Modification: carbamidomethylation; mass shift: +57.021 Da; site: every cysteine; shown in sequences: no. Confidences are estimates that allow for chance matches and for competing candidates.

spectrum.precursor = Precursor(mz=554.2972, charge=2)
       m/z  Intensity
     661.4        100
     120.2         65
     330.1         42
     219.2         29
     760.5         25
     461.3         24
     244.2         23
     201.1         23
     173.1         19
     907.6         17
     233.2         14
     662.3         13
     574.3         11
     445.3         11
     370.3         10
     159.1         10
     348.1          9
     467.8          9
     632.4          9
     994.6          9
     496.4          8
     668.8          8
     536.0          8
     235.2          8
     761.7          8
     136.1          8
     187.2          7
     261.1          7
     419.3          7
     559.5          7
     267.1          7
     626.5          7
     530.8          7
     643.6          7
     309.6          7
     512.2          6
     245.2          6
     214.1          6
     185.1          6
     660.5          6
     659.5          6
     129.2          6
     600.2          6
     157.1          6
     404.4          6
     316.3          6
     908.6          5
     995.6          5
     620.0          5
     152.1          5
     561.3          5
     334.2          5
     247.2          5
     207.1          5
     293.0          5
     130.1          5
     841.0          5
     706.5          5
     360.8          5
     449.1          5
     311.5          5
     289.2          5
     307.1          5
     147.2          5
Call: ISFVSLGCPK, 99%
PTMs: only the fixed ones | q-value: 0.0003 | Taxon: Methylorubrum extorquens
Fragment annotation: imm(F) 120.2, y1-H2O 129.2, y1 147.2, a2 173.1, b2 201.1, y2 244.2, b3-H2O 330.1, b3 348.1, y3 404.4, a4 419.3, y8-H2O++ 445.3, y4 461.3, y5 574.3, y6 661.4, y6 isotope 662.3, y7 760.5, y7 isotope 761.7, y8 907.6, y8 isotope 908.6, y9 994.6, y9 isotope 995.6

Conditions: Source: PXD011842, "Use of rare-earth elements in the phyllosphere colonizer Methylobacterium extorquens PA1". organism=Methylorubrum extorquens PA1. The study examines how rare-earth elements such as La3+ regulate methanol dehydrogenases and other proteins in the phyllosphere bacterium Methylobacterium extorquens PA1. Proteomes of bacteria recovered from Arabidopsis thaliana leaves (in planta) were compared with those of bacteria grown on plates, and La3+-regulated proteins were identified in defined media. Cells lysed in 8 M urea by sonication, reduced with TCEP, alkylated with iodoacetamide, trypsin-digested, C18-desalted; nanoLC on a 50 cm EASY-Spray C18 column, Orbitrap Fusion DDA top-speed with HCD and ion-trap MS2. The sample: strain: PA1; material: bacterial cells. The protease used was trypsin. Instrument: Orbitrap Fusion, HCD. The fragment scans are low resolution (about ±0.5 m/z).